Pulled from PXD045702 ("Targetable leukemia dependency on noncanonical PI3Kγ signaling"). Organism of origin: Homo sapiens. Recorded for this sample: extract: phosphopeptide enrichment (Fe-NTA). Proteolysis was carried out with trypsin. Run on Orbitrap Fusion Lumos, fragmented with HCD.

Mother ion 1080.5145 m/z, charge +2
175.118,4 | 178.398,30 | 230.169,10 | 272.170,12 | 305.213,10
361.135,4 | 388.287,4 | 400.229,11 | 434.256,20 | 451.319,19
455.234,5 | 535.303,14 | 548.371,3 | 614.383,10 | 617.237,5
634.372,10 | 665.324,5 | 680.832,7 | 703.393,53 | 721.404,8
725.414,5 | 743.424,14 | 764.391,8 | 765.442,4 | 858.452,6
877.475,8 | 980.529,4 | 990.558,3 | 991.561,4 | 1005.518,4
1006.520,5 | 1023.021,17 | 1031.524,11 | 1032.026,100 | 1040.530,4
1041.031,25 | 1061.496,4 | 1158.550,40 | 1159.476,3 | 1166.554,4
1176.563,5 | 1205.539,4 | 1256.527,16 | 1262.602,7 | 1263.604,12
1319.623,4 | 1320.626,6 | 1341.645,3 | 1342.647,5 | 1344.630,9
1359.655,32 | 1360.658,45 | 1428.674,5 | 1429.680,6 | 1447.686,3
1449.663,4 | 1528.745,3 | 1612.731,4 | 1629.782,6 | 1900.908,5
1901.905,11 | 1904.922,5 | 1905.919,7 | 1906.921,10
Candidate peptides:
1) (tmtpro)-ETVS(ph)PPC(cam)FDEYK(tmtpro), 99%
Modifications: a TMTpro tag on the N-terminus, phosphorylation on S4, carbamidomethylation on C7 and a TMTpro tag on K12; Formula: C81[13C]14H145N16[15N]4O32PS; Explained intensity: 41%; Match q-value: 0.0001; Measured neutral mass: 2159.014 Da
Annotation:
* 305.213 = tag ion
* 434.256 = b1+
* 451.319 = y1+
* 535.303 = b2+
* 614.383 = y2+
* 617.237 = PPC(cam)FD internal
* 634.372 = b3+
* 703.393 = b4-H3PO4+
* 725.414 = y3-H2O+
* 743.424 = y3+
* 858.452 = y4+
* 1005.518 = y5+
* 1006.520 = y5+ M+1
* 1031.524 = precursor-H3PO4++
* 1262.602 = y7+
* 1319.623 = b9-H3PO4+
* 1320.626 = b9-H3PO4+ M+1
* 1341.645 = y8-H2O+
* 1342.647 = y8-H2O+ M+1
* 1359.655 = y8+
* 1360.658 = y8+ M+1
* 1428.674 = y9-H3PO4+
* 1429.680 = y9-H3PO4+ M+1